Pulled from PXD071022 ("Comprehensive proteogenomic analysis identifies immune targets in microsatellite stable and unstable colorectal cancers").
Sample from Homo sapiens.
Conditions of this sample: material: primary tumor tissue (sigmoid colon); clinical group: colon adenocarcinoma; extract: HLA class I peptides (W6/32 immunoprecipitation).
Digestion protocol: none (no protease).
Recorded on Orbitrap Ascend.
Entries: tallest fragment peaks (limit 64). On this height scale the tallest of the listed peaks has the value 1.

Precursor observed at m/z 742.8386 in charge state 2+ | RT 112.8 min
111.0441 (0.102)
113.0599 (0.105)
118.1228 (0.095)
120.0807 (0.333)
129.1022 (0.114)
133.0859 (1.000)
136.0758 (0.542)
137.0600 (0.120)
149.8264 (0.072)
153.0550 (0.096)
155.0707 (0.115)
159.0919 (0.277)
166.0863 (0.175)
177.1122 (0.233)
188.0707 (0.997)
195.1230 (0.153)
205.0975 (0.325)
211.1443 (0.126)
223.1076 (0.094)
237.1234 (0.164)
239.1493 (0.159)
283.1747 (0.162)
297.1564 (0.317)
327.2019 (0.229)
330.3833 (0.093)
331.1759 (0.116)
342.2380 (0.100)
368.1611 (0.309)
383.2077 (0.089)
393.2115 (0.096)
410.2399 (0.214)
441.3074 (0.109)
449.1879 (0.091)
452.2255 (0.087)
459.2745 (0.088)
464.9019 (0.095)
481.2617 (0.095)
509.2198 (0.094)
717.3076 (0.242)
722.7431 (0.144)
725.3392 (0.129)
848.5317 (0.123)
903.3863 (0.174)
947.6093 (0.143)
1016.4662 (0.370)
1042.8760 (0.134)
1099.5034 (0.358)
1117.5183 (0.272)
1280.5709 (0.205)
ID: KEDDTQWLTYW
Posterior probability: 99%
Close rivals: n/a
PTMs: none
Formula: C69H93N15O22
Calculated mass: 1483.6620 Da
Precursor error: +0.5 ppm
Cleavages seen: 5 of 10
Source protein: Receptor expression-enhancing protein 5 (REEP5, Q00765)
Taxon: Homo sapiens
Measured neutral mass: 1483.663 Da
Annotation:
y1 +W: 205.0975
y2 +Y: 368.1611
b6: 717.3076
b7 +W: 903.3863
b8 +L: 1016.4662
b9 +T: 1117.5183
b10 +Y: 1280.5709
b9-H2O: 1099.5034
imm(Y): 136.0758
imm(W): 159.0919